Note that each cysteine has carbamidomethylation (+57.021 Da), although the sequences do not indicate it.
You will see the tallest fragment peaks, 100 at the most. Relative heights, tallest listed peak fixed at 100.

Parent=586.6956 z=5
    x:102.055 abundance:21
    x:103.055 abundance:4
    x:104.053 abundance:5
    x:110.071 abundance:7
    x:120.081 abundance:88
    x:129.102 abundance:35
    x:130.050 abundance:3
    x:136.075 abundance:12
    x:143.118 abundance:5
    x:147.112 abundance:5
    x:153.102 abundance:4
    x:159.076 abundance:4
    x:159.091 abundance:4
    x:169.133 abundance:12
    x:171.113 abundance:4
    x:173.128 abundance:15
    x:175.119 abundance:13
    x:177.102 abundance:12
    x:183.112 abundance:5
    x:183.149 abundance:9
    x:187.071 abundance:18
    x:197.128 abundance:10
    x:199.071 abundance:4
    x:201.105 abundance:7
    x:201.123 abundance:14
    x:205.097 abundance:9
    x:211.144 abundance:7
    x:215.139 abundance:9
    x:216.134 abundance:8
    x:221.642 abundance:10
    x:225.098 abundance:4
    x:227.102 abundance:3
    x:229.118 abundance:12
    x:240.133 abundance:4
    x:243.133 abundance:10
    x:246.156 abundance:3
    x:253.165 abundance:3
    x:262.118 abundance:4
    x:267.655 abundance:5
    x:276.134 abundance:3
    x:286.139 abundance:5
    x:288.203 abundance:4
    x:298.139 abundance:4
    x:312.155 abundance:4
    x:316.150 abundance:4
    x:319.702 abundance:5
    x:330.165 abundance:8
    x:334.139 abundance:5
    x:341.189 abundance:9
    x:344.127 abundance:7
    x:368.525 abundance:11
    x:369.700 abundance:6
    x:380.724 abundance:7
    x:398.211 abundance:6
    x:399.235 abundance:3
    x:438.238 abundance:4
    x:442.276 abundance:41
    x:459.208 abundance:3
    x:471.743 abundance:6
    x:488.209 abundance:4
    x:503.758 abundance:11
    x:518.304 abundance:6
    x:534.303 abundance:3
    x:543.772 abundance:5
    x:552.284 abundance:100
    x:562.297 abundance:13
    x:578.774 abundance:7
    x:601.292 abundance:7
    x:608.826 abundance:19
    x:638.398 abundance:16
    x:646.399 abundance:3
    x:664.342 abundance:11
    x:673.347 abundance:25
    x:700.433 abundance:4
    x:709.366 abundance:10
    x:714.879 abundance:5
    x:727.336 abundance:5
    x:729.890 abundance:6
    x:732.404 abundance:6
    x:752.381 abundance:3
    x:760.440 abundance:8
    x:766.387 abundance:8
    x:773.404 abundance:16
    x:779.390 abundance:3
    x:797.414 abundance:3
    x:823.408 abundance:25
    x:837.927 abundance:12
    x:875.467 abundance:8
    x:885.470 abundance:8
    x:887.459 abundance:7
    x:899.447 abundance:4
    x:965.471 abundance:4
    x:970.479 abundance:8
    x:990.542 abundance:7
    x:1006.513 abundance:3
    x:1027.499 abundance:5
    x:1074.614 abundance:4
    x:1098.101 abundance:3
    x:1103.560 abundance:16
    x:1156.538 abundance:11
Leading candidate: IREYFGGFGEVESIELPMDNKTNKR
ID confidence: 0.99
Molecular formula: C129H201N35O41S | Monoisotopic mass: 2928.4440 Da | Precursor mass error: -0.8 ppm | Intensity explained: 70% | Cleavages seen: 20 of 24 | From protein: Heterogeneous nuclear ribonucleoprotein D0 (HNRNPD, Q14103) | Position in protein: 198-222 | Species: Homo sapiens | Precursor neutral mass: 2928.442 Da
Peak assignments: y1 at 175.119, y4 at 518.304, y5 at 646.399, y6 at 760.440, y6^2 at 380.724, y7 at 875.467, y7^2 at 438.238, y8 at 1006.513, y8^2 at 503.758, y9 at 1103.560, y9^2 at 552.284, y9^3 at 368.525, y10^2 at 608.826, y11^2 at 673.347, y12^2 at 729.890, y13^2 at 773.404, y14^2 at 837.927, y15^2 at 887.459, b3 at 399.235, b4 at 562.297, b5 at 709.366, b6 at 766.387, b7 at 823.408, b8 at 970.479, b9 at 1027.499, b10 at 1156.538, b10^2 at 578.774, y9-NH3^2 at 543.772, y11-H2O^2 at 664.342, b2-NH3 at 253.165, b13-H2O^2 at 727.336, a4 at 534.303, int GE-CO at 159.076, int SI-CO at 173.128, int FG-CO at 177.102, int SI-H2O at 183.112, int LP-CO at 183.149, int GE at 187.071, int SI at 201.123, int FG at 205.097, int LP at 211.144, int IE-CO at 215.139, int EV at 229.118, int IE at 243.133, int FGG at 262.118, int GEV at 286.139, int VES-H2O at 298.139, int ESI-H2O at 312.155, int VES at 316.150, int ESI at 330.165, int FGE at 334.139, int PMD at 344.127, int ESIE at 459.208, imm E at 102.055, imm M at 104.053, imm F at 120.081, imm Y at 136.075

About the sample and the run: Sampled organism(s): Homo sapiens. Cleavage enzyme: trypsin. Method used for fragmentation: HCD.